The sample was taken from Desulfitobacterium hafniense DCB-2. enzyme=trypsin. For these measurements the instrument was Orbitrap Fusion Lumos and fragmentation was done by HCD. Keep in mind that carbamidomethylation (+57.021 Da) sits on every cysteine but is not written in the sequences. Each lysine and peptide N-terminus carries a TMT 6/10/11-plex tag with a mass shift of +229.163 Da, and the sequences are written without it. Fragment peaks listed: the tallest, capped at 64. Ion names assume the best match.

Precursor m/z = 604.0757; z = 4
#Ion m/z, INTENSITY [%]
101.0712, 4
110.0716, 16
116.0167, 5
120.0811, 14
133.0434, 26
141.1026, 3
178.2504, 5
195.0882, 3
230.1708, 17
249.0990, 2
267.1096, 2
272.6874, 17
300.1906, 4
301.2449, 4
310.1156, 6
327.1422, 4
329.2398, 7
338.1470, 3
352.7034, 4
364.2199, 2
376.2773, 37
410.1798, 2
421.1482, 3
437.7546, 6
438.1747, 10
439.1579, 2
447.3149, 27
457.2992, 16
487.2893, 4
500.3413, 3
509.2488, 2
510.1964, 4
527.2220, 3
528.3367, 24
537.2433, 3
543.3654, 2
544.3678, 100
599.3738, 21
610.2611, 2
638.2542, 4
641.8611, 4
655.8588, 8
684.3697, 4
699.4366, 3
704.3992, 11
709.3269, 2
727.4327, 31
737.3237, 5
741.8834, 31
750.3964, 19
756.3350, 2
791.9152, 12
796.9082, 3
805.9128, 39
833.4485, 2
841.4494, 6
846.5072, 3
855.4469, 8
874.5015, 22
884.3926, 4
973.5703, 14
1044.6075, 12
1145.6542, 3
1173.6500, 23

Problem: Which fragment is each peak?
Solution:
376.2773,y(1) +K
447.3149,y(2) +A
544.3678,y(3) +P
272.6874,y(3)^2
704.3992,y(4) +C
352.7034,y(4)^2
329.2398,b(1) +V
457.2992,b(2) +Q
528.3367,b(3) +A
599.3738,b(4) +A
727.4327,b(5) +Q
874.5015,b(6) +F
973.5703,b(7) +V
1044.6075,b(8) +A
1173.6500,b(9) +E
655.8588,b(10)^2 +H
684.3697,b(11)^2 +G
741.8834,b(12)^2 +D
805.9128,b(13)^2 +Q
855.4469,b(14)^2 +V
796.9082,b(13)-18^2
301.2449,a(1)
500.3413,a(3)
699.4366,a(5)
846.5072,a(6)
1145.6542,a(9)
195.0882,int HG
249.0990,int EH-18
267.1096,int EH
310.1156,int HGD
338.1470,int AEH
438.1747,int HGDQ
439.1579,int EHGD
101.0712,imm. Q
110.0716,imm. H
120.0811,imm. F
133.0434,imm. C(cam)
230.1708,tag ion

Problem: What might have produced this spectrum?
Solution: VQAAQFVAEHGDQVCPAK [firm, 99%]

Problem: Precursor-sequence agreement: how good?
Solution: m/z (calc) = 604.0729; error = +4.6 ppm.

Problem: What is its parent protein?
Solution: Alkyl hydroperoxide reductase C (Dhaf_0476, B8FTZ4), residues 152 to 169.